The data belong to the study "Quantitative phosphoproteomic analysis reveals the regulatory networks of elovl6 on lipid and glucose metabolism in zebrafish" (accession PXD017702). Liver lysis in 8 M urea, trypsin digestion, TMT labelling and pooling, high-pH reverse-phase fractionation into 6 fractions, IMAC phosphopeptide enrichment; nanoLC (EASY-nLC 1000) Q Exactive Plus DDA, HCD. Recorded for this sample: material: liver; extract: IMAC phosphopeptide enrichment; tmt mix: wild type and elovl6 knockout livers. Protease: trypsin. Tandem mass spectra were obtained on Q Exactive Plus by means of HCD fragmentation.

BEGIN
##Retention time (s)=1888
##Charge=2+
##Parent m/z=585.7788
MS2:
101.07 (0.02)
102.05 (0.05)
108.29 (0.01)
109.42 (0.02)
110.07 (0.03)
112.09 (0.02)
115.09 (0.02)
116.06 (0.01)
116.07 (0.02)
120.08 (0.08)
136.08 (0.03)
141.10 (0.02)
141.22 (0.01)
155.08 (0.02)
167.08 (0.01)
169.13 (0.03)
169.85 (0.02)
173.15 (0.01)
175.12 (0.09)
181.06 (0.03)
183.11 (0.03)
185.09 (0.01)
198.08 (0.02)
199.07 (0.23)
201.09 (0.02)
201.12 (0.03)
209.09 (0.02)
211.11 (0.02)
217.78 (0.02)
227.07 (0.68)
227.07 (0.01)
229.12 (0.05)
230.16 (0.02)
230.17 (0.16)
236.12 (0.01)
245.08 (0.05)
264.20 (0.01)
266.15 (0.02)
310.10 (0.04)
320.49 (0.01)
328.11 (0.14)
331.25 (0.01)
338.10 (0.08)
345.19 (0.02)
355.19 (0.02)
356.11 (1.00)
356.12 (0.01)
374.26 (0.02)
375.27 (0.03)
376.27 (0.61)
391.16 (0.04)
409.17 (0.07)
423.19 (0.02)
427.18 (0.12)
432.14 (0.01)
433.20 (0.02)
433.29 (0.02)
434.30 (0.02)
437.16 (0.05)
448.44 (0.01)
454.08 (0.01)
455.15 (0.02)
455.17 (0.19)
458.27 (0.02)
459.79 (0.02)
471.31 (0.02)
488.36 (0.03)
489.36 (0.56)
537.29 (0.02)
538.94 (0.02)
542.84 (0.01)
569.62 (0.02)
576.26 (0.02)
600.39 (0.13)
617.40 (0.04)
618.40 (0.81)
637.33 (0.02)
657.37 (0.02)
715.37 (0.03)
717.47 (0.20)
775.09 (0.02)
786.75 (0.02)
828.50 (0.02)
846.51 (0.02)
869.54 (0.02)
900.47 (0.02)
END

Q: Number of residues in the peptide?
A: 7 residues.

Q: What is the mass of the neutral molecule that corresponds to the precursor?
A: Applying (m/z − 1.00728) × 2 yields 1169.543 Da.

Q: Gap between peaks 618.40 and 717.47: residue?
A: Difference 99.07, in line with valine (V) (residue mass 99.07).

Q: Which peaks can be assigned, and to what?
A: 102.05 imm(E), 201.12 EV-CO internal, 211.11 EV-H2O internal, 227.07 b2-H3PO4+, 229.12 EV internal, 230.17 whole tag, 245.08 DE internal, 356.11 b3-H3PO4+, 376.27 y1+, 454.08 b3+, 455.17 b4-H3PO4+, 489.36 y2+, 600.39 y3-H2O+, 618.40 y3+, 717.47 y4+, 828.50 y5-H2O+, 846.51 y5+

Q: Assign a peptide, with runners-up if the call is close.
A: (ac)-S(ph)DEVELK(tmt)
Estimated probability: 99%

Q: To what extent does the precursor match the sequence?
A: The calculated m/z equals 585.7783; accordingly, the error equals +0.9 ppm.